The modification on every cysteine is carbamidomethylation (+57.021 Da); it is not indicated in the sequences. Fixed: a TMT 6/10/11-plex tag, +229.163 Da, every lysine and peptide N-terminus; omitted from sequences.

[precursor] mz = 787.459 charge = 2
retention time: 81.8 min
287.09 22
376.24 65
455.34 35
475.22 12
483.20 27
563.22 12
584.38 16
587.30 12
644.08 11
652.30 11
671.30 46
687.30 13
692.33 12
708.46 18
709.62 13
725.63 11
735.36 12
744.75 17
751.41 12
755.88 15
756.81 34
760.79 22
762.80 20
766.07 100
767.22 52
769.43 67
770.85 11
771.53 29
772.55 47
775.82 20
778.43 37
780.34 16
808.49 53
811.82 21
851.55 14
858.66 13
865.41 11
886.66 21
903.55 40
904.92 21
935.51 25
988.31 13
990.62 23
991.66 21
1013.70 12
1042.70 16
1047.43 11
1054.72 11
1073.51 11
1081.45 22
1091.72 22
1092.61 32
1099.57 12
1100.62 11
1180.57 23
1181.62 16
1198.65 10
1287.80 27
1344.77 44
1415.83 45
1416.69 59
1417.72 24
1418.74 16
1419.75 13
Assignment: GPVTSHGFSVK
Estimated probability: 99%
PTMs: only the fixed ones
Formula: C66[13C]8H118N16[15N]2O19
Explained intensity: 35%
Bond coverage: 8 of 10
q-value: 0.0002
Source protein: Fibronectin type III domain-containing protein 3B (FNDC3B, Q53EP0)
Protein positions: 582-592
Labelled peaks: 287.09: b1 | 376.24: y1 | 455.34: a3 | 475.22: y2 | 483.20: b3 | 584.38: b4 | 671.30: b5 | 692.33: y4-NH3 | 778.43: p-H2O^2 | 808.49: b6 | 865.41: b7 | 903.55: y6 | 990.62: y7 | 1073.51: y8-H2O | 1081.45: b9-H2O | 1091.72: y8 | 1099.57: b9 | 1180.57: b10-H2O | 1181.62: b10-H2O iso1 | 1198.65: b10 | 1287.80: y10

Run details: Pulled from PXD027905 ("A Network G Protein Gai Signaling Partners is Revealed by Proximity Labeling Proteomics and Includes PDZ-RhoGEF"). Species sampled: Homo sapiens. Enzyme: trypsin. Tandem mass spectra were obtained on Orbitrap Fusion by means of CID fragmentation. Fragment m/z values are accurate only to about 0.5.